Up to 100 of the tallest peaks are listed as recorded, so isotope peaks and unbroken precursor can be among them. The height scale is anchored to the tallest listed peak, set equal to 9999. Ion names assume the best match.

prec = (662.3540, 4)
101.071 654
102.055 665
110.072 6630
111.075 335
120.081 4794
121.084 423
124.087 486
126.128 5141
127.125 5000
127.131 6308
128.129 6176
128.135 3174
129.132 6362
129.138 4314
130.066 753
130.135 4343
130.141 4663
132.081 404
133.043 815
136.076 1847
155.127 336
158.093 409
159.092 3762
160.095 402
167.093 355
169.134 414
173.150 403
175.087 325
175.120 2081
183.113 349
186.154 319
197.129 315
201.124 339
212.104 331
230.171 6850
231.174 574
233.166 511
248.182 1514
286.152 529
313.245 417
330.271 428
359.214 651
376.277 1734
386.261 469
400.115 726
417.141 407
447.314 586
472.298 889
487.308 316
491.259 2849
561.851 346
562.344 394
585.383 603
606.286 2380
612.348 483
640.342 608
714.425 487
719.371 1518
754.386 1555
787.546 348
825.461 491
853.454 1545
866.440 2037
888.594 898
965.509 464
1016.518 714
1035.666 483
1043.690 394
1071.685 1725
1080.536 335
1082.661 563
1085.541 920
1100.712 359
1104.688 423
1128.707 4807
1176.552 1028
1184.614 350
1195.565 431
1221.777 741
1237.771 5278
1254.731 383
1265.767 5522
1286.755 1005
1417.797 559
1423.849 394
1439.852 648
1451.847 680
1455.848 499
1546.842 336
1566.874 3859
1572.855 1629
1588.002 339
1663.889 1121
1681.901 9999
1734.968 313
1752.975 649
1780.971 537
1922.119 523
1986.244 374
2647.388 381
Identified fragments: y(1) +R 175.120, y(4) +STQ 491.259, y(5) +D 606.286, y(6) +L 719.371, y(7) +F 866.440, y(8) +V 965.509, y(9) +D 1080.536, y(10) +D 1195.565, b(1) +(+229.16)-E 359.214, b(2) +L 472.298, b(3) +I 585.383, b(4) +E 714.425, b(5) +K(+229.16) 1071.685, b(6) +G 1128.707, b(7) +H 1265.767, b(8) +W 1451.847, b(9) +D 1566.874, b(10) +D 1681.901, b(11) +V 1780.971, y(1)-NH3 158.093, y(2)-NH3 286.152, b(10)-H2O 1663.889, a(5) 1043.690, a(6) 1100.712, a(7) 1237.771, a(8) 1423.849, a(11) 1752.975, int(WDD) 417.141, int(EK(+229.16)) 487.308, imm Q 101.071, imm E 102.055, imm H 110.072, imm F 120.081, imm W 159.092, cleaved tag 230.171, reporter 126.128, reporter 127.125, reporter 127.131, reporter 128.129, reporter 128.135, reporter 129.132, reporter 129.138, reporter 130.135, reporter 130.141, imm H iso1 111.075, imm F iso1 121.084, imm W iso1 160.095, cleaved tag iso1 231.174
First choice: (+229.16)-ELIEK(+229.16)GHWDDVFLDSTQR
Estimated confidence: near certain
Not ruled out: none close
Chemical formula: C113[13C]8H186N28[15N]2O36 | Monoisotopic mass: 2645.3855 Da | Backbone bonds with an ion: 15 of 17 | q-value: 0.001 | From protein: RNA polymerase II-associated protein 3 (RPAP3, Q9H6T3) | Taxon: Homo sapiens | Neutral mass: 2645.387 Da

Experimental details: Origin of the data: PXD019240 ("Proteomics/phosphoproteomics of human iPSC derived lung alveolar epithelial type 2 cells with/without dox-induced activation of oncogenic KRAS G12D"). Source species: Homo sapiens. Sample conditions: strain: iPSC line with NKX2-1 GFP and SFTPC tdTomato reporters; material: iPSC-derived alveolar epithelial type 2 cells; genotype: doxycycline-inducible KRAS G12D in AAVS1; extract: whole proteome; tmt mix: doxycycline vs vehicle. The proteins had been digested by trypsin. Note that the instrument was Q Exactive HF-X. Multiply charged fragments may be listed at their singly charged m/z, since the data were charge-deconvoluted.